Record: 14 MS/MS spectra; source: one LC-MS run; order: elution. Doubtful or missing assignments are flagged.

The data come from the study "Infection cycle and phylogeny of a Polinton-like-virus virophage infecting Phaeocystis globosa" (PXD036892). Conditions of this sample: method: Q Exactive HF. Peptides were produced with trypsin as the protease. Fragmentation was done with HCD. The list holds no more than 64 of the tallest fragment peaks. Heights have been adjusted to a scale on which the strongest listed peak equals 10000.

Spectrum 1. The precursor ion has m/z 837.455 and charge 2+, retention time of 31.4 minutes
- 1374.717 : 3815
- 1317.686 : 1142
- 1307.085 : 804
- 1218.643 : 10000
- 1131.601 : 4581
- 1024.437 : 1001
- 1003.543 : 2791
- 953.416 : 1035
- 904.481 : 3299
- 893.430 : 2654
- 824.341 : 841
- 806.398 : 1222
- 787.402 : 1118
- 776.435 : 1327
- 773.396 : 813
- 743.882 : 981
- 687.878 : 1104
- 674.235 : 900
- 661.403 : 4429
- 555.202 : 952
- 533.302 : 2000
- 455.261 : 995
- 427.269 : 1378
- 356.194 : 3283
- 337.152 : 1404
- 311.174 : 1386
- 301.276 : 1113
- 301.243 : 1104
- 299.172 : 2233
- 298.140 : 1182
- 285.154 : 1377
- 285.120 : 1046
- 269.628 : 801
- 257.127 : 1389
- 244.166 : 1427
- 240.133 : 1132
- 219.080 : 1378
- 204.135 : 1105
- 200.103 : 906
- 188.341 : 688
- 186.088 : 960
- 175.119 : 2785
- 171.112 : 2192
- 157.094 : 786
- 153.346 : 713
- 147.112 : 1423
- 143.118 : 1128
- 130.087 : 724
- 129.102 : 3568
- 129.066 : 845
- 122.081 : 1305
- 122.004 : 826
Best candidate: VAQGVSGAVQDKGSLTR picked at isotope +1
Reliability: 0.99
PTMs: none
Bond coverage: 11 of 16
Protein: Inosine-5'-monophosphate dehydrogenase (PANT1444_LOCUS21979, A0A7S0I6D9)
Fragment annotation: internal GA 129.07, a2 143.12, b2 171.11, y1 175.12, internal QG 186.09, internal AQ 200.10, internal QGV 285.15, b3 299.17, b4 356.19, a5 427.27, b5 455.26, y5 533.30, y6 661.40, y14++ 687.88, y7 776.44, y8 904.48, y9 1003.54, y11 1131.60, y12 1218.64, y14 1374.72

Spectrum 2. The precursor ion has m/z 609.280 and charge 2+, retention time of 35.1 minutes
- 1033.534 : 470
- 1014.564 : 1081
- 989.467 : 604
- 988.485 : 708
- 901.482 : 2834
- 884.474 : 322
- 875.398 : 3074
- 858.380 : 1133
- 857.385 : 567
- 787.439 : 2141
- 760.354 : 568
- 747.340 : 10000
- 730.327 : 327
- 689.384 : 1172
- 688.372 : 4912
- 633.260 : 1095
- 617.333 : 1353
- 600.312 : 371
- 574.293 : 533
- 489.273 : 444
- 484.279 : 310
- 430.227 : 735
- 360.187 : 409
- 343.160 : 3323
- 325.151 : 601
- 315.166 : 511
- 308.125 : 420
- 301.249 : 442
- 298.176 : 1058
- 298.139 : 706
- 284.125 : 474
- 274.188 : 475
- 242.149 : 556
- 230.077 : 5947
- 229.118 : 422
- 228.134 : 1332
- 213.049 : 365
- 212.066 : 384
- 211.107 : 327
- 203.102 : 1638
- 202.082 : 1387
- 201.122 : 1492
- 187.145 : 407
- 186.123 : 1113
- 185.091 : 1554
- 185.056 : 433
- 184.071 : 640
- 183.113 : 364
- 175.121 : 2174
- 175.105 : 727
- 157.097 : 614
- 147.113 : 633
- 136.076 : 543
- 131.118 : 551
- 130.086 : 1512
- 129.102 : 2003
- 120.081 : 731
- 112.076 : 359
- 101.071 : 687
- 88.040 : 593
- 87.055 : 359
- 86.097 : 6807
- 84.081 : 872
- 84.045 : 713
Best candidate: NDIQPW(+31.99)QER
Reliability: 0.85
PTMs: dioxidation on W6
Bond coverage: 4 of 8
Fragment annotation: E-H2O immonium 84.05, L/I immonium 86.10, a1 87.06, D immonium 88.04, Q immonium 101.07, y1 175.12, internal DI-CO 201.12, a2 202.08, b2-H2O 212.07, b2-NH3 213.05, internal DI 229.12, b2 230.08, internal IQ 242.15, a3 315.17, b3-H2O 325.15, b3 343.16, y4-NH3 633.26, y5 747.34, y6-H2O 857.39, y6-NH3 858.38, y6 875.40, y7 988.49

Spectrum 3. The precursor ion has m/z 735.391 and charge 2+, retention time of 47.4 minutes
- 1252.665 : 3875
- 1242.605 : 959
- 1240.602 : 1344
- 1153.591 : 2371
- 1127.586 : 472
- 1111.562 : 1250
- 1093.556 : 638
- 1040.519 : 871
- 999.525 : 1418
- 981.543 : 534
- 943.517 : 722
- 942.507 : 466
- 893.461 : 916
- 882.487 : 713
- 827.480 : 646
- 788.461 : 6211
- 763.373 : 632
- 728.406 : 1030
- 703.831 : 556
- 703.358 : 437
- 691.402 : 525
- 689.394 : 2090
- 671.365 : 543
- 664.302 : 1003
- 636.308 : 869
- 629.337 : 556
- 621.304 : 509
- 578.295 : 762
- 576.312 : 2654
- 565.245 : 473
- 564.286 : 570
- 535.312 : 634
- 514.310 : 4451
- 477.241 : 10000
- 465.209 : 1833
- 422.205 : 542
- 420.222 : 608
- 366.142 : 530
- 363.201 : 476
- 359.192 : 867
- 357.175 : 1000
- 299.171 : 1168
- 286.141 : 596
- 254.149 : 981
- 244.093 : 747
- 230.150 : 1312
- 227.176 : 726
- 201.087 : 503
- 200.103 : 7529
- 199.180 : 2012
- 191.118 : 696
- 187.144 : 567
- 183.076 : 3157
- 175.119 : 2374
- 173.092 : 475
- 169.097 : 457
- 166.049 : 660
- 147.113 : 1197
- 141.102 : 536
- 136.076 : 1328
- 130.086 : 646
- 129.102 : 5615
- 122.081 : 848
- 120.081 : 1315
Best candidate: SEVHEVVLVGGSTR picked at isotope +1
Reliability: 0.99
PTMs: none
Bond coverage: 7 of 13
Protein: Heat shock protein 70 (PANT1444_LOCUS8562, A0A7S0EIJ5)
Fragment annotation: y1 175.12, y3 363.20, y4 420.22, y5 477.24, y6 576.31, y7 689.39, y8 788.46, b8 893.46

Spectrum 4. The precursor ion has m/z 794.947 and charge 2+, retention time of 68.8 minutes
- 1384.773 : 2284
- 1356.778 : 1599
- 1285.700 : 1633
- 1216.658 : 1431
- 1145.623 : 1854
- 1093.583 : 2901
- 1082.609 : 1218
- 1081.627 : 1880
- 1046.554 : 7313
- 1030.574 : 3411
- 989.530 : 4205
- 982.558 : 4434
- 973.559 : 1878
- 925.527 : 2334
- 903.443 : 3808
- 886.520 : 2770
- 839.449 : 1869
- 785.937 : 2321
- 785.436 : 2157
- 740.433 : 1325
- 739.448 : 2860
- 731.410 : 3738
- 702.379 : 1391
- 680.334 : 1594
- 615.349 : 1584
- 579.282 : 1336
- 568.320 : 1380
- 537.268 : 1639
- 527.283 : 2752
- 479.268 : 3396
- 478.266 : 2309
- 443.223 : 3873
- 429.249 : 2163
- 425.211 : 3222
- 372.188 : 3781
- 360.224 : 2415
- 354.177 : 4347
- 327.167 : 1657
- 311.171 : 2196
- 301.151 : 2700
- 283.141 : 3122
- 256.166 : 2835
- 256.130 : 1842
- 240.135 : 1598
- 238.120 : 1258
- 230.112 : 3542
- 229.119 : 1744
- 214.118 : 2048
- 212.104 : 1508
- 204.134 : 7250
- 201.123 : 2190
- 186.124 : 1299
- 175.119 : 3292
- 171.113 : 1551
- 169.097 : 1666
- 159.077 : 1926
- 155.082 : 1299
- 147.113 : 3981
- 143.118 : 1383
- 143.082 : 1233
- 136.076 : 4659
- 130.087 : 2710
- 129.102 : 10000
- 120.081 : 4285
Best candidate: RPVSSLVFSGPTGVGK picked at isotope +1
Reliability: 0.99
PTMs: none
Bond coverage: 9 of 15
Protein: Clp R domain-containing protein (PANT1444_LOCUS13541, A0A7S0HT39)
Fragment annotation: F immonium 120.08, y1-H2O 129.10, y1-NH3 130.09, y1 147.11, y2-H2O 186.12, y2 204.13, internal GVG 214.12, internal GPT-H2O 238.12, internal GPT 256.13, y4 360.22, b9-H2O++ 478.27, b5 527.28, y7 615.35, y8 702.38, b7 739.45, precursor-H2O++ 785.44, precursor-NH3++ 785.94, b8 886.52, b9 973.56, b10 1030.57, b13 1285.70, b14 1384.77

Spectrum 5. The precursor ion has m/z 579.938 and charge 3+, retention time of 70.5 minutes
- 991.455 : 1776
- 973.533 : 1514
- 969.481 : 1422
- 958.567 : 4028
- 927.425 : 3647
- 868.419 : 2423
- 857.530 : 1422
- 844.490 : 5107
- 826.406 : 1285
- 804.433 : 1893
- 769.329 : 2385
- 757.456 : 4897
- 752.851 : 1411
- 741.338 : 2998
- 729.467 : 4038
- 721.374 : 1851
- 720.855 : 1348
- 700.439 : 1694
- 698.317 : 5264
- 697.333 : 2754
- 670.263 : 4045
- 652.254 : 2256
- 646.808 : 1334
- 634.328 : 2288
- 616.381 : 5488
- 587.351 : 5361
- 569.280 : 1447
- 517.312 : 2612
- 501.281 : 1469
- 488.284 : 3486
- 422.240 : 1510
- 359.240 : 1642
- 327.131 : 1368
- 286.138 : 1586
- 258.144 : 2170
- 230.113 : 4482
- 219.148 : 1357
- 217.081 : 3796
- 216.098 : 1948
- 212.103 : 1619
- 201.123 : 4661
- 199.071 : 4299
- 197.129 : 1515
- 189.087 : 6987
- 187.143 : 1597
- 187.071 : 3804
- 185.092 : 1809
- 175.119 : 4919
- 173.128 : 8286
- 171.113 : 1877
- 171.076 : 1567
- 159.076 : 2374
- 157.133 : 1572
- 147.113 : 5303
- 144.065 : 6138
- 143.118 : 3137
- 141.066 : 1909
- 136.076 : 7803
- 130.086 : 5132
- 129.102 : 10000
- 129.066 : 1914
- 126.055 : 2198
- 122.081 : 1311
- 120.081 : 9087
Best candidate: none found

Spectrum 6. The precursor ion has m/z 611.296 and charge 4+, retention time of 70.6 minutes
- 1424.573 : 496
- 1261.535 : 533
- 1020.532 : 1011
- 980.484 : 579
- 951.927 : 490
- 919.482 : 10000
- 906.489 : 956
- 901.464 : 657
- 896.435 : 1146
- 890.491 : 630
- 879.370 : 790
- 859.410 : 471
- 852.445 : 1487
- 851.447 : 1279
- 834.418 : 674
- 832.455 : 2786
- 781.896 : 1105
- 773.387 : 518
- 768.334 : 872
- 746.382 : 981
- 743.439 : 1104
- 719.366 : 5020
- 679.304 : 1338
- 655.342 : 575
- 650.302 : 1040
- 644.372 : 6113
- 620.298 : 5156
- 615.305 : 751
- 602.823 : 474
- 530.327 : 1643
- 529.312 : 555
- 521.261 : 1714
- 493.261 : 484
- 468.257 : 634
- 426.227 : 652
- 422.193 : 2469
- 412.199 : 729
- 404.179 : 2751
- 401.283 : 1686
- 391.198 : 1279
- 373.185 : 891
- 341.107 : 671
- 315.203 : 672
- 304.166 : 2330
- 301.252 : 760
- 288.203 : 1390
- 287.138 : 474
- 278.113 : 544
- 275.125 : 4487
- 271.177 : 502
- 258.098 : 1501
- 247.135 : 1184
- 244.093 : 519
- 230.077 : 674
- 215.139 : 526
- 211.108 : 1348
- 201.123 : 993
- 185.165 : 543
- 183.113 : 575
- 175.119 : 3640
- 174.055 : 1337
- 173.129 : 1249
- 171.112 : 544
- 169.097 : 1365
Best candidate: HHFVEGGDAGNREEYVNELIR picked at isotope +1
Reliability: 0.99
PTMs: none
Bond coverage: 13 of 20
Protein: Ribosomal protein L30 ferredoxin-like fold domain-containing protein (PCOR1465_LOCUS1359, A0A6T5UV82)
Fragment annotation: y1 175.12, internal GGD 230.08, internal EGG 244.09, y2-NH3 271.18, b2 275.13, y2 288.20, y3 401.28, b3-H2O 404.18, b3 422.19, b4 521.26, y4 530.33, y5 644.37, b5 650.30, y6 743.44, y12++ 746.38, b14++ 768.33, y13-NH3++ 773.39, y13++ 781.90, y15-NH3++ 859.41, b8 879.37, y16++ 896.44

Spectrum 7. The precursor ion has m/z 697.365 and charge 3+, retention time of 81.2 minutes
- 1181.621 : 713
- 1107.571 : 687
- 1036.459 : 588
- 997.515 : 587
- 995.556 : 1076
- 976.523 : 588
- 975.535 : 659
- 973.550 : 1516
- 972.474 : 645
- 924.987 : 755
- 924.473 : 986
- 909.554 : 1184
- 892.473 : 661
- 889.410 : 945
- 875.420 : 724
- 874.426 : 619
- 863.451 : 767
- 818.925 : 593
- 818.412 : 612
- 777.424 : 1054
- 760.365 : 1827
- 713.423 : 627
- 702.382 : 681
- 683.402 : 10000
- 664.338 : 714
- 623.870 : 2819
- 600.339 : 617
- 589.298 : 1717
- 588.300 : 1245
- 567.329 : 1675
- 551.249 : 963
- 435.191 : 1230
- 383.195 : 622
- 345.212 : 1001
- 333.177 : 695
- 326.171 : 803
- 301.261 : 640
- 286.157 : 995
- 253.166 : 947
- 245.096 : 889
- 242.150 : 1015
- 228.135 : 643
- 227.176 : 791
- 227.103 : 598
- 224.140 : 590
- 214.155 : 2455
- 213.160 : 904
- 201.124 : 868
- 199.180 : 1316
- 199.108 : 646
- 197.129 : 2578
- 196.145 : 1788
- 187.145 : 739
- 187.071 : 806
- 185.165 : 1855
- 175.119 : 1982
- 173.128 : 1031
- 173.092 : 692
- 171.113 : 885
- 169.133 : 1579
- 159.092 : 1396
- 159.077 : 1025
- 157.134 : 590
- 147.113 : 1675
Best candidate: QITGFQTHTTPVLLAM(+15.99)GEK picked at isotope +2
Reliability: 0.80
Runners-up: QITGFQ(+0.98)THTTPVLLAM(+15.99)GEK picked at isotope +1 [0.10]
Protein: 26S proteasome non-ATPase regulatory subunit RPN1 C-terminal domain-containing protein (PANT1444_LOCUS9254, A0A7S0HML4)
Fragment annotation (first sequence): y1 147.11, a2 214.16, b2-H2O 224.14, b2 242.15, b3-NH3 326.17, y3 333.18, b4-NH3 383.20, y5 551.25, y6-CH4SO 600.34, y6 664.34, y7-CH4SO 713.42, y7 777.42, y9 973.55

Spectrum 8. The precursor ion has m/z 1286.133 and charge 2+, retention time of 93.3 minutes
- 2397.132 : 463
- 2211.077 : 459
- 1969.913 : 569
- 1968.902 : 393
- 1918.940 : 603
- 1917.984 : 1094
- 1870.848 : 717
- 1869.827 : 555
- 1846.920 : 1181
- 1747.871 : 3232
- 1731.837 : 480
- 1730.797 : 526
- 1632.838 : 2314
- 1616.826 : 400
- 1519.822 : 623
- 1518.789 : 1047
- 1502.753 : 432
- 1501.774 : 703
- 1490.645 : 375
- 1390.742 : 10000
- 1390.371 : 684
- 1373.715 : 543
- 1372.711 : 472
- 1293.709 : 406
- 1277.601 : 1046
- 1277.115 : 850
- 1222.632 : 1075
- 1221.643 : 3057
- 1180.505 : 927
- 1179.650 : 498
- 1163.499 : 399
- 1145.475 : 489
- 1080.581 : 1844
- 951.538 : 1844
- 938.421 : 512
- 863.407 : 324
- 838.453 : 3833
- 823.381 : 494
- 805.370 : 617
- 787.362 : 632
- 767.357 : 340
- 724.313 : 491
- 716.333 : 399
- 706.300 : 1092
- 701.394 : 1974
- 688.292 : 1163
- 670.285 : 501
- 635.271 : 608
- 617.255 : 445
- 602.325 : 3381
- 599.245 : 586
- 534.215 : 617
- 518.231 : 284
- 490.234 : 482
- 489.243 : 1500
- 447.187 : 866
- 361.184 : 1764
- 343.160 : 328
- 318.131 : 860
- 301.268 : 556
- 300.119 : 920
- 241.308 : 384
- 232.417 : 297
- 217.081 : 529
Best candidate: SETFSTAVDNQPNVEIHVLQGER picked at isotope +1
Reliability: 0.99
PTMs: none
Bond coverage: 17 of 22
Fragment annotation: b2 217.08, b3-H2O 300.12, b3 318.13, internal NVE 343.16, y3 361.18, b4-H2O 447.19, y4 489.24, b5-H2O 534.22, y5 602.33, b6-H2O 635.27, y6 701.39, b7-H2O 706.30, b7 724.31, b8-H2O 805.37, b8 823.38, y7 838.45, b9 938.42, y8 951.54, y9 1080.58, b11-NH3 1163.50, y10 1179.65, b11 1180.51, precursor-NH3++ 1277.12, y11 1293.71, y12-H2O 1372.71, y12-NH3 1373.72, y12 1390.74, y13-NH3 1501.77, y13 1518.79, y14 1632.84, y15 1747.87, y16 1846.92, b17 1869.83, y17 1917.98, b18 1968.90, b18 M+1 1969.91

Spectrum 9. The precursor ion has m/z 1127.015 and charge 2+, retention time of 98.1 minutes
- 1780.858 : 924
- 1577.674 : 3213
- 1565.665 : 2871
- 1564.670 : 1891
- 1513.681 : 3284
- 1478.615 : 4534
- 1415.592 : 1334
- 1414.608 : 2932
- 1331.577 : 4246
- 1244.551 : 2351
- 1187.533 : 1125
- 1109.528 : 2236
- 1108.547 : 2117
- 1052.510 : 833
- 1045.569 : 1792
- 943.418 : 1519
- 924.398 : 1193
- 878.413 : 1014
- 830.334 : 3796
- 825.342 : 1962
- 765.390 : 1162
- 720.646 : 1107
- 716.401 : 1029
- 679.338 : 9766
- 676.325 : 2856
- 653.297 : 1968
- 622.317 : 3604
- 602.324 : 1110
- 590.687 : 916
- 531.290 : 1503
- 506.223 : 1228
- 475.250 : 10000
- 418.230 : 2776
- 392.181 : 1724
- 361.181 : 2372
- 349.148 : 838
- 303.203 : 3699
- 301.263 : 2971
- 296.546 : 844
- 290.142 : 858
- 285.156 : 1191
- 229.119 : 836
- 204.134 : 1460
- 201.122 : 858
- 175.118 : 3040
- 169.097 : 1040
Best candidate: DLYANVVM(+15.99)SGGTTM(+31.99)YAGIADR
Reliability: 0.85
PTMs: oxidation on M8 and dioxidation on M14
Bond coverage: 13 of 20
Protein: Actin (PANT1444_LOCUS18605, A0A6T7U5C1)
Fragment annotation: y1 175.12, a2 201.12, b2 229.12, internal ANV 285.16, y2 290.14, internal YAN 349.15, y3 361.18, b3 392.18, y5 531.29, y6 602.32, b6 676.33, y7 765.39, y11 1187.53, y12 1244.55, y13 1331.58, y14 1478.62, y15-CH4SO 1513.68, y15 1577.67

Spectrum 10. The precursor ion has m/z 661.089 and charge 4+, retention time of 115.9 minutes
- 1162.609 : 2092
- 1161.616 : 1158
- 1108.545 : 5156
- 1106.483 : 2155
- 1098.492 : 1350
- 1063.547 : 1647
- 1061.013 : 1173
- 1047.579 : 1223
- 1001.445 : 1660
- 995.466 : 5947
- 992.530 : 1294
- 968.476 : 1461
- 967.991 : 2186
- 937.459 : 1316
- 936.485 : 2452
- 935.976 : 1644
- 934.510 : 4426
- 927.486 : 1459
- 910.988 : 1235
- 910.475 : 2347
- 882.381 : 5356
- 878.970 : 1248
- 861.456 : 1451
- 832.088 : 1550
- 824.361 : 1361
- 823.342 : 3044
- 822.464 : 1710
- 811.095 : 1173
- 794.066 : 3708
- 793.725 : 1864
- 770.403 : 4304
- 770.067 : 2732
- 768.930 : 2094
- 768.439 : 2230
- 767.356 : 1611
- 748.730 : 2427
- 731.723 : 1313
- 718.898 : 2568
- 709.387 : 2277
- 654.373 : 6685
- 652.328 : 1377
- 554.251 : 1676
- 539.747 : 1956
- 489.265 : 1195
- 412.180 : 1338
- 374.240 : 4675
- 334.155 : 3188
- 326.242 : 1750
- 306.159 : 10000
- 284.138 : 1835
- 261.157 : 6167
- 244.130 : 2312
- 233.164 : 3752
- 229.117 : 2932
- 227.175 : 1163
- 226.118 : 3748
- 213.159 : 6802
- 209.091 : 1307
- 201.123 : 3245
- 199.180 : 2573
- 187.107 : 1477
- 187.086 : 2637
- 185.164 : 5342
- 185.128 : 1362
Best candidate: FWDM(+15.99)RAPWVEPLR(+14.02)GPNGLDLNK
Reliability: 0.75
Fragment annotation: y2-NH3 244.13, y2 261.16, a2 306.16, b2 334.16, y3 374.24, b6++ 412.18, y4 489.27, y12++ 654.37, y13++ 718.90, y19+++ 731.72, y14++ 768.44, y20+++ 770.07, y20+++ M+1 770.40, b6 823.34, y21+++ 832.09, y15++ 861.46, y9-NH3 910.48, y9 927.49, b8 1106.48

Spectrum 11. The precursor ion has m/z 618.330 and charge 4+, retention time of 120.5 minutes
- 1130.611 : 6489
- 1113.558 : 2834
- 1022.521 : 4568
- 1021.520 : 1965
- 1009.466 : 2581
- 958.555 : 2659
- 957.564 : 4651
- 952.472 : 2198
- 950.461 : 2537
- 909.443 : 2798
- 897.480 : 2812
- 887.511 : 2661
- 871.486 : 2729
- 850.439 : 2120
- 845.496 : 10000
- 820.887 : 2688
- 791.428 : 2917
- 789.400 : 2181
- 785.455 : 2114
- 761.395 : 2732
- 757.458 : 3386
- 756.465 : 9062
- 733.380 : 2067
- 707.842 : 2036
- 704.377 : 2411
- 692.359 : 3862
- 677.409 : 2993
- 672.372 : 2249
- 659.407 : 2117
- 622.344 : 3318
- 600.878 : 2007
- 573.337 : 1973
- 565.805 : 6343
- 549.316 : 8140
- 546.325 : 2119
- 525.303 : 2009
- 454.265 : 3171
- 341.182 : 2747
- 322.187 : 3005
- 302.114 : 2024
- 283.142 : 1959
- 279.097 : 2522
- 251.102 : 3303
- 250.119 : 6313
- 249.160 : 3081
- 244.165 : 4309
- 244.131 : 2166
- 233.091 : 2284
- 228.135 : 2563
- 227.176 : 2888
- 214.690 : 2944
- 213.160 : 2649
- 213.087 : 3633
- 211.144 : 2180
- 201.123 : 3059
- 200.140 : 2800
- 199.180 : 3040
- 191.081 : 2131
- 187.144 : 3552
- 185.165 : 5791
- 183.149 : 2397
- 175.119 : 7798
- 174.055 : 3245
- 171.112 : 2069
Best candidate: IPDKLAFYDYIGNNPAKGGLFR picked at isotope +1
Reliability: 0.99
PTMs: none
Bond coverage: 11 of 21
Fragment annotation: y1 175.12, a2 183.15, b2 211.14, internal GGL 228.14, internal NPA 283.14, y2 322.19, internal PDK 341.18, b4 454.27, internal PDKLA 525.30, y5 549.32, y11++ 565.81, y12++ 622.34, internal PDKLAF 672.37, y6 677.41, a7 757.46, y14++ 761.40, b7 785.46, y8 845.50, b17-NH3++ 952.47, y11 1130.61

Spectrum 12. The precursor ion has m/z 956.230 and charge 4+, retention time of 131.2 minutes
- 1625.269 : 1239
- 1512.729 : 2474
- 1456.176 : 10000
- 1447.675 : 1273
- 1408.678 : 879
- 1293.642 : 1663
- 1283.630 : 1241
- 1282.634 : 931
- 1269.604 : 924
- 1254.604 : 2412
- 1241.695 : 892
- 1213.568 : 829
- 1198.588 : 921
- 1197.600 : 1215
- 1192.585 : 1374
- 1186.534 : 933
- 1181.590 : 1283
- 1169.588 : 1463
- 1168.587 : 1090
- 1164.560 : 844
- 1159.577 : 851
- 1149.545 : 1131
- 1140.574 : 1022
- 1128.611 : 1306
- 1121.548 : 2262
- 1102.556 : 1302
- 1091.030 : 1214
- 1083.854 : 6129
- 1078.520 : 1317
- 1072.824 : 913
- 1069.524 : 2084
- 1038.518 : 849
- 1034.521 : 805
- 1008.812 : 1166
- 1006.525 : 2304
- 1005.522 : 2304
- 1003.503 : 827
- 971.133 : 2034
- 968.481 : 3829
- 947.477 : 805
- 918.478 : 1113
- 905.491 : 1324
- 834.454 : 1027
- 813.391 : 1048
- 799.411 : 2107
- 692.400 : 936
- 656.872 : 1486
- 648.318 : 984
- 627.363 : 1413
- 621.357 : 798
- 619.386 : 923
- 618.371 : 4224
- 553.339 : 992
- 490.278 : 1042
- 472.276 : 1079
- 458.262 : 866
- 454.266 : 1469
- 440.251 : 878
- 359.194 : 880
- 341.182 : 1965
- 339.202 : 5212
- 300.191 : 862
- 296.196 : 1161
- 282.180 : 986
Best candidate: LVSASLPQLPFELEDASRSEEEVTASEATDKPFAR picked at isotope +2
Reliability: 0.90
PTMs: none
Bond coverage: 15 of 34
Protein: aspartate--tRNA ligase (PANT1444_LOCUS3947, A0A7S0E5Z4)
Fragment annotation: b3-H2O 282.18, b3 300.19, internal LPQ 339.20, internal DKP 341.18, internal SASL 359.19, b5-H2O 440.25, b5 458.26, y4 490.28, b6-H2O 553.34, y5 618.37, y7 834.45, y8 905.49, y26+++ 971.13, y27+++ 1008.81, y9 1034.52, y29+++ 1083.85, y20++ 1091.03, y10 1121.55, y11 1192.59, y23++ 1269.60, y12 1293.64, y26-NH3++ 1447.68, y26++ 1456.18, y27++ 1512.73, y29++ 1625.27

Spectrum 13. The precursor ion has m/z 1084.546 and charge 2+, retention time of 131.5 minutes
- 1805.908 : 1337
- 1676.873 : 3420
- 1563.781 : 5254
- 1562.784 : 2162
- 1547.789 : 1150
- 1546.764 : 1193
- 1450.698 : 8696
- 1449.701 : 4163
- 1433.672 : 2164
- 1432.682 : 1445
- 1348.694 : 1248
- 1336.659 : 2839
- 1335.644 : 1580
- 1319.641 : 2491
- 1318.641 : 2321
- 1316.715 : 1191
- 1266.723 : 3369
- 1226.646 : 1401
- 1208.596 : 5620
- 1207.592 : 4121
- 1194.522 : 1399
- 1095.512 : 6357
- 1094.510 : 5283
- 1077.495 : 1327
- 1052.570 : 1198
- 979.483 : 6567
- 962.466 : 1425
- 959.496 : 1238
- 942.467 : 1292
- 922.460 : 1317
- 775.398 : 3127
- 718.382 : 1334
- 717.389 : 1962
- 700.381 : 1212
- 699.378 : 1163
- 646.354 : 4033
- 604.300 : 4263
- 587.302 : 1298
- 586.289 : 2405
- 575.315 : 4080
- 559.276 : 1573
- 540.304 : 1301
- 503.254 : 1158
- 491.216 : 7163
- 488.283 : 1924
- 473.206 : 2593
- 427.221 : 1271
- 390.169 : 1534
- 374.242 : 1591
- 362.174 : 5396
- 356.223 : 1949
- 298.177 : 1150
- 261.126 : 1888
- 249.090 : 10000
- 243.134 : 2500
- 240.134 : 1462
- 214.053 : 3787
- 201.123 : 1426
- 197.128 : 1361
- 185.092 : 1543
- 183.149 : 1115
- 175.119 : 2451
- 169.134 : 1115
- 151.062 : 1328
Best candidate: TM(+15.99)LELLNQLDGFEASNNIK picked at isotope +2
Reliability: 0.99
PTMs: oxidation on M2
Bond coverage: 15 of 18
Protein: AAA ATPase AAA+ lid domain-containing protein (PANT1444_LOCUS8049, A0A7S0HIR7)
Fragment annotation: b2-CH4SO 185.09, internal LE 243.13, b2 249.09, internal M(+15.99)L 261.13, b3-CH4SO 298.18, b3 362.17, y3 374.24, internal M(+15.99)LE 390.17, b4-CH4SO 427.22, b4-H2O 473.21, y4 488.28, b4 491.22, internal M(+15.99)LEL 503.25, b5-CH4SO 540.30, y5 575.32, b5-H2O 586.29, b5 604.30, y6 646.35, b6-H2O 699.38, b6-H2O M+1 700.38, b6 717.39, y7 775.40, y8 922.46, b8-NH3 942.47, b8 959.50, y9-NH3 962.47, y9 979.48, y10-NH3 1077.50, y10 1094.51, y10 M+1 1095.51, y11 1207.59, y11 M+1 1208.60, y12-NH3 1318.64, y12-NH3 M+1 1319.64, y12 1335.64, y12 M+1 1336.66, y13-NH3 1432.68, y13 1449.70, y13 M+1 1450.70, y14 1562.78, y14 M+1 1563.78

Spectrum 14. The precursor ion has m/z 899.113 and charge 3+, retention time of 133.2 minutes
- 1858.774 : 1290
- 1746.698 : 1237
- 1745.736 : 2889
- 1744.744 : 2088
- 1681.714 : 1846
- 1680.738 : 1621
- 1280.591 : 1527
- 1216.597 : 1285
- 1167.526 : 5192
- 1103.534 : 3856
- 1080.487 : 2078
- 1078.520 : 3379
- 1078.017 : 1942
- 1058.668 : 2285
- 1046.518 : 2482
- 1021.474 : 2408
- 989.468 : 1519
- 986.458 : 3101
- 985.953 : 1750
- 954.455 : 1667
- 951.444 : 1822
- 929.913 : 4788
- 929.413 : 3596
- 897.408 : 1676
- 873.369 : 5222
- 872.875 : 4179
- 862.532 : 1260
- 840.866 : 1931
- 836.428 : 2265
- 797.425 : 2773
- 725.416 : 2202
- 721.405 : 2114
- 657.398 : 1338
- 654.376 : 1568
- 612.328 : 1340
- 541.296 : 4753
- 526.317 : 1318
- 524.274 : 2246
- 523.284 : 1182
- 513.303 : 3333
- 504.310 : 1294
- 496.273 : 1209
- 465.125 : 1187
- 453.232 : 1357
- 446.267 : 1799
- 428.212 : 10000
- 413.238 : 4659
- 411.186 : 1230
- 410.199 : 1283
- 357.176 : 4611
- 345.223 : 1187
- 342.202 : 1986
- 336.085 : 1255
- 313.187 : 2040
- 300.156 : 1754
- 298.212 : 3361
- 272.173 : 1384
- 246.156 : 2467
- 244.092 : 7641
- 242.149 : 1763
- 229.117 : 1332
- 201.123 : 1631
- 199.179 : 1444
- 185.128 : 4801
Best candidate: ALQDIIAILGM(+31.99)DELSEDDKM(+15.99)TVAR
Reliability: 0.85
PTMs: dioxidation on M11 and oxidation on M20
Bond coverage: 17 of 23
Protein: ATP synthase subunit beta (PANT1444_LOCUS20575, A0A7S0I4T9)
Fragment annotation: b2 185.13, internal LS 201.12, internal DI 229.12, internal LQ 242.15, internal QD 244.09, y2 246.16, internal IIA 298.21, b3 313.19, internal GM(+31.99)D 336.09, internal DII 342.20, y3 345.22, internal LQD 357.18, b4-H2O 410.20, b4-NH3 411.19, internal DIIA 413.24, b4 428.21, y4 446.27, internal GM(+31.99)DE 465.13, a5 513.30, b5-H2O 523.28, b5-NH3 524.27, b5 541.30, b6 654.38, y6-CH4SO 657.40, y6 721.41, b7 725.42, y7 836.43, y15-CH4SO++ 840.87, y15++ 872.88, y15++ M+1 873.37, y16-CH4SO++ 897.41, y16++ 929.41, y16++ M+1 929.91, y8 951.44, y17++ 985.95, y17++ M+1 986.46, y18-CH4SO++ 989.47, y18++ 1021.47, y19++ 1078.02, y19++ M+1 1078.52, y9 1080.49, y10-CH4SO 1103.53, y10 1167.53, b22-H2O++ 1216.60, y11 1280.59, y15-CH4SO 1680.74, y15 1744.74, y15 M+1 1745.74